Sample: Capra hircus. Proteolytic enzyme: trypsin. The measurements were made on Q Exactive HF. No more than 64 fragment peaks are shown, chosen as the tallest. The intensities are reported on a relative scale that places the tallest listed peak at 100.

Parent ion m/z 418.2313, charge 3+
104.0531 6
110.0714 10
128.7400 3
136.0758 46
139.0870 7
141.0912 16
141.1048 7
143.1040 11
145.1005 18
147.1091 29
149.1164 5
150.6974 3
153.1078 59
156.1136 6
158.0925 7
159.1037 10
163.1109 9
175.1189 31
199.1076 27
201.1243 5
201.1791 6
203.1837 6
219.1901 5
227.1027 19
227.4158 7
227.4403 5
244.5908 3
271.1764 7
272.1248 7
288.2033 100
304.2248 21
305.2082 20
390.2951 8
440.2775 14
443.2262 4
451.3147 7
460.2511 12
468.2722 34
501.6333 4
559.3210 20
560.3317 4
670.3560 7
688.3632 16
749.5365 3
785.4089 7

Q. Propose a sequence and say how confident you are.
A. [+304.2054]-YPEVGDLR, probability 0.99

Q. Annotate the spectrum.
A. 288.2033 y2; 136.0758 Y immonium; 468.2722 b1; 175.1189 y1; 199.1076 internal PE-CO; 559.3210 y5; 227.1027 internal PE; 688.3632 y6; 440.2775 a1; 460.2511 y4; 272.1248 internal VGD; 670.3560 y6-H2O; 271.1764 y2-NH3; 785.4089 y7; 158.0925 y1-NH3; 443.2262 y4-NH3

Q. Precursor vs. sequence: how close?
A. The m/z should be 418.2328 in theory, so the error is -3.6 ppm.

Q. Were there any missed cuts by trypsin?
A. The peptide contains none.